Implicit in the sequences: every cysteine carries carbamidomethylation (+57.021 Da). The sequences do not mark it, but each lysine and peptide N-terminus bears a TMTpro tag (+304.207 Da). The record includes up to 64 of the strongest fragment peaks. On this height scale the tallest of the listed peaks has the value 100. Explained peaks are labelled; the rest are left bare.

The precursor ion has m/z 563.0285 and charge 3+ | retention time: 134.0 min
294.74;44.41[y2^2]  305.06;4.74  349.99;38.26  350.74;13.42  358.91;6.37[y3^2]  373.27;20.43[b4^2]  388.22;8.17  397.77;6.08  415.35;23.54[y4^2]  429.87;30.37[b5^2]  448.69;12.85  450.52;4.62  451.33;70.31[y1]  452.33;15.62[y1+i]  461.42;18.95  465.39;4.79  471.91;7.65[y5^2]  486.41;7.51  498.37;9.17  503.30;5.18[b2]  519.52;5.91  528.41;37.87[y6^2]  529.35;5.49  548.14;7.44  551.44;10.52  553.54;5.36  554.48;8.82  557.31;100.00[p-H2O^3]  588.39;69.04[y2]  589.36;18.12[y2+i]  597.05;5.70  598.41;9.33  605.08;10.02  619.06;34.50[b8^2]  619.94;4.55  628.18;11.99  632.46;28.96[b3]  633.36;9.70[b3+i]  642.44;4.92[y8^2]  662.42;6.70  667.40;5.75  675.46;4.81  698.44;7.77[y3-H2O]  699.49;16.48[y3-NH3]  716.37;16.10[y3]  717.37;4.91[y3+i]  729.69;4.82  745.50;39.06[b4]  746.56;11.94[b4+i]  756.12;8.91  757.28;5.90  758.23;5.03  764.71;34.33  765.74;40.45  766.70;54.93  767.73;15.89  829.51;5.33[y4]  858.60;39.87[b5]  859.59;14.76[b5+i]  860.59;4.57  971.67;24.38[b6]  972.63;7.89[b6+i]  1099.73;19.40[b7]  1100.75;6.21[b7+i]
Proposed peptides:
- VVELLLQHK [0.99]
Modified residues: only the fixed ones
Formula: C66[13C]14H137N15[15N]4O19
Precursor mass error: -3.1 ppm
Explained intensity: 65%
Backbone bonds with an ion: 8 of 8
Protein match: BRCA1-associated RING domain protein 1 (BARD1, Q99728)
Protein positions: 476-484
Residues the ladder does not order: none

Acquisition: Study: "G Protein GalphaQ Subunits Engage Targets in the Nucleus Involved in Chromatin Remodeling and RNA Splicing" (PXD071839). The specimen is from Homo sapiens. Recorded for this sample: strain: HEK293A; material: cells; extract: streptavidin pulldown of biotinylated proteins; multiplexed conditions: Galphaq(Q209L)-TurboID, Galphaq(wild type)-TurboID, TurboID-CaaX control. Enzymatic digestion was performed using trypsin. Instrument and fragmentation method: Orbitrap Fusion, CID. Fragments were measured at unit resolution, so match them within 0.5 m/z.